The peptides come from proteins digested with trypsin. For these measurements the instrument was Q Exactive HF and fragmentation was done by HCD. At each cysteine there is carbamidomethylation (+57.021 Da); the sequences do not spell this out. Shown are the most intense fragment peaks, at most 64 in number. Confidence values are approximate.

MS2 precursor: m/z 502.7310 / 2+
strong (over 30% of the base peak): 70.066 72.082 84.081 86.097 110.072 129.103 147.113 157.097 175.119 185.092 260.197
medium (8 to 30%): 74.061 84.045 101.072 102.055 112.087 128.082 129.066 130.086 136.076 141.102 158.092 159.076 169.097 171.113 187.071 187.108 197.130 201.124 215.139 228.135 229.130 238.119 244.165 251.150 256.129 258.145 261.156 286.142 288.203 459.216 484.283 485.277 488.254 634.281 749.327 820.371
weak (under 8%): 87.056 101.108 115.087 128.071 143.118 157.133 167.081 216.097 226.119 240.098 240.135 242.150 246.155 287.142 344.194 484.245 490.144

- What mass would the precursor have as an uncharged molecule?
  1003.447 Da, where the mass equals 2 times (m/z − 1.00728).

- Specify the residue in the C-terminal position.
  Residue: lysine (K).

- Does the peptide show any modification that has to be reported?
  No, there is none to report.

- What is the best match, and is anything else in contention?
  SPASGDDDIK - firm

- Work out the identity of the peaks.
  immonium P	70.066
immonium K-NH3	84.081
immonium L/I	86.097
immonium K	101.108
y1-H2O	129.103
y1-NH3	130.086
int. PA-CO	141.102
y1	147.113
a2	157.097
int. AS	159.076
b2-H2O	167.081
int. PA	169.097
b2	185.092
int. ASG	216.097
a3	228.135
b3-H2O	238.119
b3	256.129
y2	260.197
y9++	459.216
y7	749.327
y8	820.371